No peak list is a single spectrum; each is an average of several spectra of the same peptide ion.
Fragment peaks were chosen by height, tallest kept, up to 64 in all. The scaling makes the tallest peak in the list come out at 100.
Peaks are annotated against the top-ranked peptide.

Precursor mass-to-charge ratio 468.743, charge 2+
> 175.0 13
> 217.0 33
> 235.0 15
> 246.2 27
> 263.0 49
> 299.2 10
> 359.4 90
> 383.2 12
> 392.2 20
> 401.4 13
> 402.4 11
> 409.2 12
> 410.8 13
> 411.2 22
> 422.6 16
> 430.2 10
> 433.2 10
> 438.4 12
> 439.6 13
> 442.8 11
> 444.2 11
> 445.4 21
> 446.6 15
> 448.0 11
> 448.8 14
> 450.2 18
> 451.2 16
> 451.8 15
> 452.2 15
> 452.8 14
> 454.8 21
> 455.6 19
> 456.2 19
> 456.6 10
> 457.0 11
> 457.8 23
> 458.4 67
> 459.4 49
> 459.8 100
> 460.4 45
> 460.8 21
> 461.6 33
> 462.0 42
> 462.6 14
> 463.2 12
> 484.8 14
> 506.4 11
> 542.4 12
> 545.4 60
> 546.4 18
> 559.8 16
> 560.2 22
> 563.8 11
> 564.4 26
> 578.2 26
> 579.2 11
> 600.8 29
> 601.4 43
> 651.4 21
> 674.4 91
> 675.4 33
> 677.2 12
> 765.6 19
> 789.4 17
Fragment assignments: y2 at 246.2, y3 at 359.4, y4 at 458.4, y5 at 545.4, y6 at 674.4, y7 at 789.4, b2 at 263.0, b3 at 392.2, b5 at 578.2, precursor-H2O²⁺ at 459.8, y5 M+1 at 546.4, b5 M+1 at 579.2, y6 M+1 at 675.4
First choice: FDESVIAR
How sure: 0.99
Mods: none | Calculated monoisotopic mass: 935.4712 Da | Share of listed intensity explained: 40% | Order taken from the database: A7-R8

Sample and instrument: The biological source of the sample is Danio rerio. Frag. method: CID. Low-resolution MS/MS; allow 0.5 m/z on fragment masses.